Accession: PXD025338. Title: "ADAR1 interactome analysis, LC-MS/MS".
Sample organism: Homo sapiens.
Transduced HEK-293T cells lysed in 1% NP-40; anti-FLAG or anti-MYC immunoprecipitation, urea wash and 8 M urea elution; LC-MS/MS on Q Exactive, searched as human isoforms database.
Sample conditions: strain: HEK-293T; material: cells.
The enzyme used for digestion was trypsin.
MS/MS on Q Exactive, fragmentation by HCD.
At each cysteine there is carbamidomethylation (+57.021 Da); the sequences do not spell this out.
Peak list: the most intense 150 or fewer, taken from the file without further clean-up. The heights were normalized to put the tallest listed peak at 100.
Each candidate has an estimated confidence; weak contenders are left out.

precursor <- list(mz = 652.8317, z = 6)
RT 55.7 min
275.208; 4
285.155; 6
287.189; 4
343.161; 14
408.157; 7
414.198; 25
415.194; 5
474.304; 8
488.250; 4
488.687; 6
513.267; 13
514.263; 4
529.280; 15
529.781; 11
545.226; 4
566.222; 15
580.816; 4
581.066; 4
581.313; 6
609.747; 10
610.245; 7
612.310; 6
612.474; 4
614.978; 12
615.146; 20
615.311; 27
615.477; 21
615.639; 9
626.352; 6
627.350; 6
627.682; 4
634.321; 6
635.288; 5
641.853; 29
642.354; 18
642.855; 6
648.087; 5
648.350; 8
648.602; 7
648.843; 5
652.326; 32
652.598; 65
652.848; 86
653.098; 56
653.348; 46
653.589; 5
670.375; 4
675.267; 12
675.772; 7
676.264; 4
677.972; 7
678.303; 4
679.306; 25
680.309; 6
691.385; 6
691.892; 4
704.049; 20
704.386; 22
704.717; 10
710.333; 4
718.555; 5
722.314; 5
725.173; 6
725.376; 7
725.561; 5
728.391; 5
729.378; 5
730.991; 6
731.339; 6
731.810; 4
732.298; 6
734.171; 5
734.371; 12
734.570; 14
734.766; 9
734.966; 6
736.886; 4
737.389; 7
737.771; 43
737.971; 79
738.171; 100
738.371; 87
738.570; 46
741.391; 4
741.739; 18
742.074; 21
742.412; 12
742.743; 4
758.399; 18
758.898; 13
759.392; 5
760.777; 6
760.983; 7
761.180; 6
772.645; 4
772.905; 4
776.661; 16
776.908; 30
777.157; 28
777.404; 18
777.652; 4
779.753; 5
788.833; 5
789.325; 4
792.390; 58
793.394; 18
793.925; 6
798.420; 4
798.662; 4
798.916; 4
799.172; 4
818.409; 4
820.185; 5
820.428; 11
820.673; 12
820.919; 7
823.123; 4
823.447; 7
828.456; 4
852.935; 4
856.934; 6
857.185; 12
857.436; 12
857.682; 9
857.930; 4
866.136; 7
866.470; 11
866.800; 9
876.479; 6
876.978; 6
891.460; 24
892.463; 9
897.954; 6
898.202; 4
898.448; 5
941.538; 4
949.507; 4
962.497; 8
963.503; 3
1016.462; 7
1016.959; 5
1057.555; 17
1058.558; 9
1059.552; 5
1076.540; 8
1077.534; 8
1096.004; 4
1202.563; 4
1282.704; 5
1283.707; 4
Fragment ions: 275.208: y2, 474.304: y4, 287.189: y5²⁺, 1057.555: y9, 529.280: y9²⁺, 1282.704: y11, 641.853: y11²⁺, 691.385: y12²⁺, 876.479: y15²⁺, 627.350: y16³⁺, 670.375: y17³⁺, 704.049: y18³⁺, 741.739: y19³⁺, 823.123: y21³⁺, 866.136: y22³⁺, 949.507: y24³⁺, 614.978: y31⁶⁺, 488.250: b4, 635.288: b5, 722.314: b6, 788.833: b13²⁺, 529.781: y9²⁺ isotope, 615.146: y31⁶⁺ isotope, 615.311: y31⁶⁺ 2nd isotope, 615.477: y31⁶⁺ 3rd isotope, 627.682: y16³⁺ isotope, 642.354: y11²⁺ isotope, 642.855: y11²⁺ 2nd isotope, 691.892: y12²⁺ isotope, 704.386: y18³⁺ isotope, 704.717: y18³⁺ 2nd isotope, 742.074: y19³⁺ isotope, 742.412: y19³⁺ 2nd isotope, 742.743: y19³⁺ 3rd isotope, 866.470: y22³⁺ isotope, 866.800: y22³⁺ 2nd isotope, 876.978: y15²⁺ isotope, 1058.558: y9 isotope, 1059.552: y9 2nd isotope, 1283.707: y11 isotope
Peptide matches:
* INPYM[+15.9949]SSPCHIEMILTEKEQIVPKPEEEVAQKK [0.85]
* INPYMSSPCHIEM[+15.9949]ILTEKEQIVPKPEEEVAQKK [0.05]
Same sequence; the site is what is uncertain.
Mods: oxidation on M5
Molecular formula: C171H279N43O55S3
Calculated mass: 3910.9519 Da
From protein: Large ribosomal subunit protein uL22 (RPL17, P18621)
Position in protein: 136-168
Organism: Homo sapiens
Precursor neutral mass: 3910.947 Da
Order taken from the database: I1-N2, P3-Y4, S7-C9, H10-I11, E19-I21, P23-K24, P25-E28, A30-Q31
Probable second peptide in the scan: DINAVLIDM[+15.9949]ER [z=2] - 343.161: b3, 414.198: b4, 513.267: b5, 566.222: y4, 626.352: b6, 679.306: y5, 792.390: y6, 891.460: y7, 962.497: y8, 1076.540: y9